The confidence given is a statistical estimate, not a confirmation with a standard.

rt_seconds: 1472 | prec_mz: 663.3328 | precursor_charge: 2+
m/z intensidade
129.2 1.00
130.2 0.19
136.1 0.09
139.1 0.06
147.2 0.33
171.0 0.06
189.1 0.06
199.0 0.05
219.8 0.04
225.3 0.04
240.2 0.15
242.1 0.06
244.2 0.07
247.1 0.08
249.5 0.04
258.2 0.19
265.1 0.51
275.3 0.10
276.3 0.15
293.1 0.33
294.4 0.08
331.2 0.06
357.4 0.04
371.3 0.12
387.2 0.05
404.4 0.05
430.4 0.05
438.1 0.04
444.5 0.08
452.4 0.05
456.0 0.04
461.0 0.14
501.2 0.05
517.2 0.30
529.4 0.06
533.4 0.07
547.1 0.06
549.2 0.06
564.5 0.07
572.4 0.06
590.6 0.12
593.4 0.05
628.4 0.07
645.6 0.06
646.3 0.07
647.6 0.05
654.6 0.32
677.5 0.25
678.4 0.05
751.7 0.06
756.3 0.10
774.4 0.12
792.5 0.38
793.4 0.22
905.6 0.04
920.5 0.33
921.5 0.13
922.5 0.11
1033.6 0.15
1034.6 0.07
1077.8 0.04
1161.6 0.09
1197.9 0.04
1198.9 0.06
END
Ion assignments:
m/z 129.2: y1-18
m/z 136.1: immonium Y
m/z 147.2: y1
m/z 258.2: y2-18
m/z 265.1: a2
m/z 276.3: y2
m/z 293.1: b2
m/z 387.2: y3-17
m/z 404.4: y3
m/z 461.0: y8^2
m/z 517.2: b4-17 or y9^2
m/z 533.4: y4
m/z 654.6: precursor-18^2
m/z 677.5: y6
m/z 774.4: y7-18
m/z 792.5: y7
m/z 920.5: y8
m/z 921.5: y8 iso1
m/z 922.5: b8
m/z 1033.6: y9
m/z 1034.6: y9 iso1
m/z 1161.6: b10-18
Possible identities:
#1 EYLKDGSEKEK - 99%
Molecular formula: C57H92N14O22
Precursor error: -0.0 ppm
Intensity explained: 64%
Backbone bonds with an ion: 8 of 10
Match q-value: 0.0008
Observed mass: 1324.651 Da
Order taken from the database: E1-Y2, G6-S7

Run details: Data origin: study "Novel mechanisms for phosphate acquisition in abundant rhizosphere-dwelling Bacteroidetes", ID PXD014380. Species: Flavobacterium sp. 316. The sample: strain: DSM2064 (UW101); treatment: phosphate replete; dose: 1.4 mM KH2PO4; medium: Minimal A medium with glucose. Digested with trypsin. Analysis was carried out on Orbitrap Fusion ETD. MS2 resolution: low (0.5 m/z tolerance).